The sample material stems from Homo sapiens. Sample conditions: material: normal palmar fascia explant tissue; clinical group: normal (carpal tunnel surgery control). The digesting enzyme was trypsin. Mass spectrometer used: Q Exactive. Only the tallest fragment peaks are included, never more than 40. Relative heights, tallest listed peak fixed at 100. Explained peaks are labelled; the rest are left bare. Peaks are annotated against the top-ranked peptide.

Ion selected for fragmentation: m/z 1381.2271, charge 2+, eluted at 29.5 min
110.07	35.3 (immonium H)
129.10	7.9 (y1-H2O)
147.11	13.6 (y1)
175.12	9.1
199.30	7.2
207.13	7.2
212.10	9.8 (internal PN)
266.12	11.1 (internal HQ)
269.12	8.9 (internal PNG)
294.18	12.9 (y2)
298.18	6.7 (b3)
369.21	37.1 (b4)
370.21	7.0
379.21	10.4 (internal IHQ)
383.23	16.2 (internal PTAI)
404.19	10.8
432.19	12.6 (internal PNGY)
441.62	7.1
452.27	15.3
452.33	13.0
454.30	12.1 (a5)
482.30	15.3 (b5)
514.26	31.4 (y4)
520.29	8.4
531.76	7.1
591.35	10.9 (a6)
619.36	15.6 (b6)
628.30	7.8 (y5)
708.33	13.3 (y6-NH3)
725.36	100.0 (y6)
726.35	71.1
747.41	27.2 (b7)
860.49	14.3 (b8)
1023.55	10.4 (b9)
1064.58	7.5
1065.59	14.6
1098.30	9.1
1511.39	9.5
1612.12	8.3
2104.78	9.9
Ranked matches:
* VPTAIHQLYLDSNKIETIPNGYFK (almost certain)
Formula: C128H197N31O37; Calculated monoisotopic mass: 2760.4487 Da; Error: -3.3 ppm; Share of listed intensity explained: 66%; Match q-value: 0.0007; Stretches of unproven order: V1-T3, L10-I18, G21-Y22